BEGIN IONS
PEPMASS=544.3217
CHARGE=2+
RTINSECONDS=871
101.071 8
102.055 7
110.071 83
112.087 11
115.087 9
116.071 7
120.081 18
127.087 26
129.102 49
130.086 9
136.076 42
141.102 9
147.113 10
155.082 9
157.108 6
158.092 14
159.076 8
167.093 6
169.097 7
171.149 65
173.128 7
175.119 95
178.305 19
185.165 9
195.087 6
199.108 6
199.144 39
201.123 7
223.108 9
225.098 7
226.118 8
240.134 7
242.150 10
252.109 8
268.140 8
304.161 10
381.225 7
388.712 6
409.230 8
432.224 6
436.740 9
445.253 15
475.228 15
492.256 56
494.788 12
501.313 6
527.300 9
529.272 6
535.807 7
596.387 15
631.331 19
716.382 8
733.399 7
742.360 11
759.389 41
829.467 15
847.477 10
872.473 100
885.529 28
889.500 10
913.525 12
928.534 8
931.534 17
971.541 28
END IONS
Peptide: VVLQRPGYR (near certain, 99%)
Error: -0.9 ppm
Intensity explained: 61%
Cleavages seen: 5 of 8
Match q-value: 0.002
Protein match: Large ribosomal subunit protein uL5 (O3P69_017626, A0AAW0TYL4)
Species: Scylla paramamosain
Precursor neutral mass: 1086.629 Da
Residues the ladder does not order: Q4-R5, P6-Y8
Labelled peaks: 175.119 (y1+), 492.256 (y4+), 388.712 (y6++), 889.500 (y7+), 445.253 (y7++), 494.788 (y8++), 199.144 (b2+), 596.387 (b5+), 913.525 (b8+), 157.108 (y1-H2O+), 158.092 (y1-NH3+), 475.228 (y4-NH3+), 631.331 (y5-NH3+), 759.389 (y6-NH3+), 872.473 (y7-NH3+), 436.740 (y7-NH3++), 971.541 (y8-NH3+), 171.149 (a2+), 885.529 (a8+), 535.807 (p-NH3++), 127.087 (internal PG-CO), 155.082 (internal PG), 242.150 (internal LQ), 101.071 (imm. Q), 112.087 (imm. R-NH3), 136.076 (imm. Y)

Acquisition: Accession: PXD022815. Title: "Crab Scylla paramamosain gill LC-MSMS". The analysed material came from Scylla paramamosain. The protease here was trypsin. The spectra come from Orbitrap Fusion Lumos, and fragmentation was by HCD.